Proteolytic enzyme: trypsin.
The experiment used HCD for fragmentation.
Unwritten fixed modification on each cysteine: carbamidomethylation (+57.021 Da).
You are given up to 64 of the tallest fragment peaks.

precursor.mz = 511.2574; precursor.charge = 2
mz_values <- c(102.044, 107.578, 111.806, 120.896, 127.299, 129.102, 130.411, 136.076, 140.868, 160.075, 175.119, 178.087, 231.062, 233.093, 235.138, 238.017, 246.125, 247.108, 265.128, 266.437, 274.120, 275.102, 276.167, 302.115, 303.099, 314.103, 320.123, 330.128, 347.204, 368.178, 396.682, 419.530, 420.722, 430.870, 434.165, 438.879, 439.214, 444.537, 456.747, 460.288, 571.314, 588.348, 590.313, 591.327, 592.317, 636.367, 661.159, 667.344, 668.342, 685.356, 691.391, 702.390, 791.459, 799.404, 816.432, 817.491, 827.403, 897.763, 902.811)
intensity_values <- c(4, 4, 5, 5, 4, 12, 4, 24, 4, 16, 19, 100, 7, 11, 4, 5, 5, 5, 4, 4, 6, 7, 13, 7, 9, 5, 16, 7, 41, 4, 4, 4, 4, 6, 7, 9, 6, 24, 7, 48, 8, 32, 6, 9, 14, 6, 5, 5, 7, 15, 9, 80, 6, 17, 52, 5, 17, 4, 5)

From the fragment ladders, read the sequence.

The precursor ion (m/z 511.2574, charge 2+) has a neutral mass of 1020.500 Da.

y ladder (C-terminus first), start = water + proton (19.018):
y1 175.119: +156.101 = R
y2 276.167: +101.048 = T
y3 347.204: +71.037 = A
y4 460.288: +113.084 = L/I
y5 588.348: +128.060 = Q
y6 702.390: +114.042 = N
y7 816.432: +114.042 = N
How far from the last y ion to MH+? 205.08 = Y with the terminal +42.01

In the b series, reading runs from the N-terminus and begins at a proton (1.007):
b 320.123: +319.116 = unidentified residues
b 434.165: +114.042 = N

Match: [+42.0106]-YNNQLATR, calculated mass 1020.499 Da. The masses do not tell L from I, so that choice is not read from the ladders.

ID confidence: 99%
Fragment ions:
* 175.119 = y1+
* 276.167 = y2+
* 347.204 = y3+
* 460.288 = y4+
* 588.348 = y5+
* 702.390 = y6+
* 816.432 = y7+
* 320.123 = b2+
* 434.165 = b3+
* 571.314 = y5-NH3+
* 685.356 = y6-NH3+
* 799.404 = y7-NH3+
* 302.115 = b2-H2O+
* 303.099 = b2-NH3+
* 178.087 = a1+
* 136.076 = Imm-Y